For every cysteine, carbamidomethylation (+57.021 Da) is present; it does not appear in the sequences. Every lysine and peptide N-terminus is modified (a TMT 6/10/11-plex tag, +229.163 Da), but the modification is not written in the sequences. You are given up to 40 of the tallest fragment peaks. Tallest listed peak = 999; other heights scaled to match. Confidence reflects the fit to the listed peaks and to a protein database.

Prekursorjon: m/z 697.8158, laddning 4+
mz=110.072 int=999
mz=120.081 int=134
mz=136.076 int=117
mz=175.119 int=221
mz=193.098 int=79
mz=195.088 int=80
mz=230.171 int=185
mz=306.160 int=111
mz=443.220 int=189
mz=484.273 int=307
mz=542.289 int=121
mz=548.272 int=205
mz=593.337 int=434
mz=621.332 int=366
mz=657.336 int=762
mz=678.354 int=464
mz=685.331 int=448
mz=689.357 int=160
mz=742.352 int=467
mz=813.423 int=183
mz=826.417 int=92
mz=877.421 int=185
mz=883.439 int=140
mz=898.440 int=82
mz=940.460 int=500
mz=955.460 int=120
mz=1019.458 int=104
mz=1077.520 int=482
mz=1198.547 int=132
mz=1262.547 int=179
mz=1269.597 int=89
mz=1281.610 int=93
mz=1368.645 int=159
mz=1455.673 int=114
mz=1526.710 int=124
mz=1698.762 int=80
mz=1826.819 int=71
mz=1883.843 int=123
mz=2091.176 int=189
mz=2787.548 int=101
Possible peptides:
1. GM(ox)GGHGYGGAGDASSGFHGGHFVHMR [very strong, 99%]
Modified residues: oxidation on M2
Calculated mass: 2787.2346 Da
Precursor mass error: -0.2 ppm
Organism: Homo sapiens
Precursor neutral mass: 2787.234 Da
What each peak is: [(110.072, "imm H"), (120.081, "imm F"), (136.076, "imm Y"), (175.119, "y1"), (195.088, "int. GH"), (230.171, "intact tag"), (306.160, "y2"), (443.220, "y3"), (484.273, "b4-CH4SO"), (542.289, "y4"), (548.272, "b4"), (621.332, "b5-CH4SO"), (657.336, "a5"), (678.354, "b6-CH4SO"), (685.331, "b5"), (689.357, "y5"), (742.352, "b6"), (826.417, "y6"), (883.439, "y7"), (898.440, "b8-CH4SO"), (940.460, "y8"), (955.460, "b9-CH4SO"), (1019.458, "b9"), (1077.520, "y9"), (1198.547, "b12-CH4SO"), (1262.547, "b12"), (1281.610, "y11"), (1368.645, "y12"), (1455.673, "y13"), (1526.710, "y14"), (1698.762, "y16"), (1826.819, "y18"), (1883.843, "y19")]

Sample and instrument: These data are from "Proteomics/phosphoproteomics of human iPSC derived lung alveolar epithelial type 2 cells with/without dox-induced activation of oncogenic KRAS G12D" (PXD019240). The sample under study is from Homo sapiens. Sample details: strain: iPSC line with NKX2-1 GFP and SFTPC tdTomato reporters; material: iPSC-derived alveolar epithelial type 2 cells; genotype: doxycycline-inducible KRAS G12D in AAVS1; extract: whole proteome; tmt mix: doxycycline vs vehicle. Proteins were subjected to digestion with trypsin. Which instrument? Q Exactive HF-X. Charge deconvolution was applied to those fragments whose charge was readable.